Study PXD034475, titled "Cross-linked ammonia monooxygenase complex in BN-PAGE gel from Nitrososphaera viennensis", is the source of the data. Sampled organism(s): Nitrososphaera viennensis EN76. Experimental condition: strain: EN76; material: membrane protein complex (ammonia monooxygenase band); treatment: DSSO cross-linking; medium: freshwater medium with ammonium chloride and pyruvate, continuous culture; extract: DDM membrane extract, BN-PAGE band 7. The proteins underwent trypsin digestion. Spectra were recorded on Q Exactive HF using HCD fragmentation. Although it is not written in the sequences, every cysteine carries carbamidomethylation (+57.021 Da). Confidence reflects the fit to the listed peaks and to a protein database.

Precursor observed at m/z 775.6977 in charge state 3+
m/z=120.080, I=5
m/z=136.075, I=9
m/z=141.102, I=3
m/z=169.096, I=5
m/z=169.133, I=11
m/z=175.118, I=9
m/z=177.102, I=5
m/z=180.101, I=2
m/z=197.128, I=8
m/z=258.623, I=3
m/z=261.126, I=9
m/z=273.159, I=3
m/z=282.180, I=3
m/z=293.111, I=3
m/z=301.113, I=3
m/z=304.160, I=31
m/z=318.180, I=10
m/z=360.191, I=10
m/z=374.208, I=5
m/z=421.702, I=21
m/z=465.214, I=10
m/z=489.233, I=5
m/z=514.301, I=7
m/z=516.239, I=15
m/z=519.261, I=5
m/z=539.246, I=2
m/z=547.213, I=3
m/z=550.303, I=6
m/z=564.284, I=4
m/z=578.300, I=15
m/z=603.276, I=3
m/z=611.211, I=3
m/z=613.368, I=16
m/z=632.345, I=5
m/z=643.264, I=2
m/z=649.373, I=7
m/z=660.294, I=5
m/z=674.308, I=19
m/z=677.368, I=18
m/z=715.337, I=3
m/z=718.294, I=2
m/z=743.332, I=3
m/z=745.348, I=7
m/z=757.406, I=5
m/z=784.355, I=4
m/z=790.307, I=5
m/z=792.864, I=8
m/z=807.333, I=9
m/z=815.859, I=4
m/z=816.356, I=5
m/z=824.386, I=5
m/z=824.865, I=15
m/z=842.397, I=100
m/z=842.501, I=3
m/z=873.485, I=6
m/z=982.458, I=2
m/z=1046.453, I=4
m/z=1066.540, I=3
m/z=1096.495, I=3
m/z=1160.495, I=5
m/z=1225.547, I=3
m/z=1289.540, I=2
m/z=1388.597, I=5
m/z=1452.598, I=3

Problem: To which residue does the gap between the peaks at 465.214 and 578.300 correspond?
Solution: The residue mass of leucine or isoleucine (L/I) is 113.084, which matches the gap of 113.086.

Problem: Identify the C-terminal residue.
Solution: That is arginine (R).

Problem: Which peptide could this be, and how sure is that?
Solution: GFLM[+15.9949]LVPVYENGM[+15.9949]PAGTPDER
Reliability: confident, 99%

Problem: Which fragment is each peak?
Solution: 842.397 -> y8, 304.160 -> y2, 421.702 -> y8++, 674.308 -> y6, 677.368 -> b6, 613.368 -> b6-CH4SO, 516.239 -> y4, 824.865 -> y15++, 578.300 -> b5, 169.133 -> int(VP-CO), 360.191 -> int(M[+15.9949]LV), 318.180 -> b3, 465.214 -> b4, 261.126 -> int(LM[+15.9949]), 175.118 -> y1, 136.075 -> imm. Y, 792.864 -> y15-CH4SO++, 197.128 -> int(VP), 745.348 -> y7, 649.373 -> a6, 514.301 -> b5-CH4SO, 873.485 -> b8, 550.303 -> a5, 489.233 -> int(PVYE), 660.294 -> int(PVYENG), 120.080 -> imm. F, 824.386 -> y8-H2O, 1388.597 -> y13-CH4SO, 177.102 -> a2, 169.096 -> int(PA), 1160.495 -> y11, 374.208 -> int(LM[+15.9949]L), 816.356 -> y15-NH3++, 1046.453 -> y10, 815.859 -> y15-H2O++, 1452.598 -> y13, 603.276 -> int(PVYEN), 293.111 -> int(YE), 1096.495 -> y11-CH4SO, 301.113 -> int(ENG), 141.102 -> int(PA-CO), 258.623 -> y4++, 1225.547 -> y12-CH4SO, 982.458 -> y10-CH4SO, 539.246 -> int(PAGTPD), 1289.540 -> y12, 718.294 -> y13-NH3++

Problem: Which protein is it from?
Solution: histidine kinase (NVIE_001570, A0A060HME2), residues 194 to 214.

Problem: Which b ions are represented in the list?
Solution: b3, b4, b5, b6 and b8.

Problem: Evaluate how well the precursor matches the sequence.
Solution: Using the theoretical m/z of 775.7012, one obtains an error of -4.5 ppm.

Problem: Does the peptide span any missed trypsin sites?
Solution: No missed cleavages.